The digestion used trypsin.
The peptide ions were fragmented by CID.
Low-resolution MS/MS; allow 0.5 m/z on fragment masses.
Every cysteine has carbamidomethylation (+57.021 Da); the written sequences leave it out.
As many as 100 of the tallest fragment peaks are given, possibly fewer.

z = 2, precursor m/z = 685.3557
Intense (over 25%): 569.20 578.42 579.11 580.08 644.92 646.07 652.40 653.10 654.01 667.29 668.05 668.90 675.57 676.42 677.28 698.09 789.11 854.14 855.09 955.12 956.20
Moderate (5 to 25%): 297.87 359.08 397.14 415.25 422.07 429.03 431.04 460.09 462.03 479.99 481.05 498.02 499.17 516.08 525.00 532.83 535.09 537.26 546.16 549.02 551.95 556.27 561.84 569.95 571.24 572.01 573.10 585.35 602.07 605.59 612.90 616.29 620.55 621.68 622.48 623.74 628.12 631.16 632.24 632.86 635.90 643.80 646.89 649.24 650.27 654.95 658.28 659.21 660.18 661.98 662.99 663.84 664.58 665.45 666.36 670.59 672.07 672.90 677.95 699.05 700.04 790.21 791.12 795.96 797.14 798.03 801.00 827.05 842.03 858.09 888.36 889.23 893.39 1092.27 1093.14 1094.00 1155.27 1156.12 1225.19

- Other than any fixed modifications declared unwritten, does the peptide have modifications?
  Yes, specifically oxidation on M9.

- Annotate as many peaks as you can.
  {"297.87": "b(3)-H2O", "397.14": "b(4)-H2O", "415.25": "b(4)", "422.07": "y(3)", "498.02": "b(5)-H2O", "499.17": "b(5)-H2O 13C", "516.08": "b(5)", "569.20": "y(4)", "573.10": "b(6)", "578.42": "y(10)²⁺", "672.07": "b(7)", "698.09": "y(5)", "699.05": "y(5) 13C", "797.14": "y(6)", "854.14": "y(7)", "855.09": "y(7) 13C", "955.12": "y(8)", "956.20": "y(8) 13C", "1155.27": "y(10)"}

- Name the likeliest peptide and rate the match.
  ITTVTGVEM(+15.99)FQK, probability 0.99

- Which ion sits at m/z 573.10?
  The ion observed at m/z 573.10 is b(6). It represents the first 6 residues (ITTVTG), charge 1+.